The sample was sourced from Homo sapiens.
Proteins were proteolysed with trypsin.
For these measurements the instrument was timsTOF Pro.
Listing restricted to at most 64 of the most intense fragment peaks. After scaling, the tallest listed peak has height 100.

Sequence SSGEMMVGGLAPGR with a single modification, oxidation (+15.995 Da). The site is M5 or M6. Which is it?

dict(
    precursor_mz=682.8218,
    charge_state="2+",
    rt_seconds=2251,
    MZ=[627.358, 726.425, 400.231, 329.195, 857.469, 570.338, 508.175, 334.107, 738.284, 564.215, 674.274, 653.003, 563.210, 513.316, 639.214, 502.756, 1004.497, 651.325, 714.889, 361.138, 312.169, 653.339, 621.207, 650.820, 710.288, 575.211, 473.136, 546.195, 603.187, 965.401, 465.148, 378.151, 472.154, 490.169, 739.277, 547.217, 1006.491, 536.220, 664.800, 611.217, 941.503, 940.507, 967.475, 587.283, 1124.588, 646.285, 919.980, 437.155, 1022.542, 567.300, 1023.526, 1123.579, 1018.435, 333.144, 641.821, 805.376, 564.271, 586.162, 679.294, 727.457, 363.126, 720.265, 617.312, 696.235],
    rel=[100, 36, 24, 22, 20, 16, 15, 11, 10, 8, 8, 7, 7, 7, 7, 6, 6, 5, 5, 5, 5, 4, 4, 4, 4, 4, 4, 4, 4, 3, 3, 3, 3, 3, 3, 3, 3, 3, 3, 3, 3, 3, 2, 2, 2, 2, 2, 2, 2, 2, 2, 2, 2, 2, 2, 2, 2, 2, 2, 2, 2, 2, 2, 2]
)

Assigned site M5: SSGEM[+15.9949]MVGGLAPGR. M5, not M6, is consistent with b5 at 508.175 and y9 at 857.469.

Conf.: high, 99%
Fragment ions: 627.358 -> y7, 726.425 -> y8, 400.231 -> y4, 329.195 -> y3, 857.469 -> y9, 570.338 -> y6, 508.175 -> b5, 334.107 -> internal-GEM[+15.9949], 738.284 -> b7, 513.316 -> y5, 639.214 -> b6, 502.756 -> y10^2, 1004.497 -> y10, 651.325 -> prec-CH4SO^2 M+1, 361.138 -> b4, 312.169 -> y3-NH3, 621.207 -> b6-H2O, 650.820 -> prec-CH4SO^2, 710.288 -> a7, 575.211 -> b6-CH4SO, 965.401 -> b10, 465.148 -> internal-GEM[+15.9949]M, 378.151 -> internal-M[+15.9949]MV, 611.217 -> a6, 941.503 -> y10-CH4SO M+1, 940.507 -> y10-CH4SO, 1018.435 -> b11-H2O, 333.144 -> a4, 720.265 -> b7-H2O